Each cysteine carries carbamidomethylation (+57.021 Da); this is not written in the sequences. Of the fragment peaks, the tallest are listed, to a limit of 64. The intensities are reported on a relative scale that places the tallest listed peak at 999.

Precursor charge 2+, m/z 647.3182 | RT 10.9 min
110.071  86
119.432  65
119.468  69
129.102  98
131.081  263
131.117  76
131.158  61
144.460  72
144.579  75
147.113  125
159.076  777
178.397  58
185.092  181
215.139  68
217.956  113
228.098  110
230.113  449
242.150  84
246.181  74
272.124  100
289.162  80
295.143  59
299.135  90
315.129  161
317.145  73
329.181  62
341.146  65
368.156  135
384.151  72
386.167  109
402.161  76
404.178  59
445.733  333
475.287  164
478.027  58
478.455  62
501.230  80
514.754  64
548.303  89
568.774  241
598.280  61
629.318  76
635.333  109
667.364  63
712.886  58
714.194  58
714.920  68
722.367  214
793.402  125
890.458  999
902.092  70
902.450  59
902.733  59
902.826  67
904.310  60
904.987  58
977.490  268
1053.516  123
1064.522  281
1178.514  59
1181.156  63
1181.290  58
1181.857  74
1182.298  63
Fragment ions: 147.113 y1 +K, 246.181 y2 +V, 548.303 y5 +SQS, 635.333 y6 +S, 722.367 y7 +S, 793.402 y8 +A, 890.458 y9 +P, 445.733 y9^2+, 977.490 y10 +S, 1064.522 y11 +S, 159.076 b2 +SA, 230.113 b3 +A, 317.145 b4 +S, 404.178 b5 +S, 501.230 b6 +P, 129.102 y1-H2O, 299.135 b4-H2O, 386.167 b5-H2O, 131.081 a2, 185.092 internal SP, 272.124 internal SSP
Rank 1: SAASSPASSSQSVK (prob. 99%)
PTMs: none
Chemical formula: C51H88N16O23
Calculated mass: 1292.6208 Da
Precursor mass error: +0.8 ppm
Cleavages seen: 10 of 13
Protein match: Uncharacterized conserved protein (A0A0F7SP82)
Residues: 17-30
Precursor neutral mass: 1292.622 Da

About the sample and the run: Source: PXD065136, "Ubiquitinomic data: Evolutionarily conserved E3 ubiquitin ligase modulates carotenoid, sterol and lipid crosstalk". Material from Phaffia rhodozyma was analysed. The study asks how the E3 ubiquitin ligase PTR1 regulates carotenoid, sterol and lipid metabolism in the astaxanthin-producing yeast Xanthophyllomyces dendrorhous. Ubiquitinated peptides from wild-type strain CBS 6938 cells were compared with those from a PTR1-disrupted mutant. Conditions of this sample: strain: CBS 6938; genotype: wild type; material: cells; time: 12 h culture; extract: K-ε-GG ubiquitin remnant peptide enrichment. Peptides were produced with trypsin as the protease. Acquired on Q Exactive HF-X with HCD.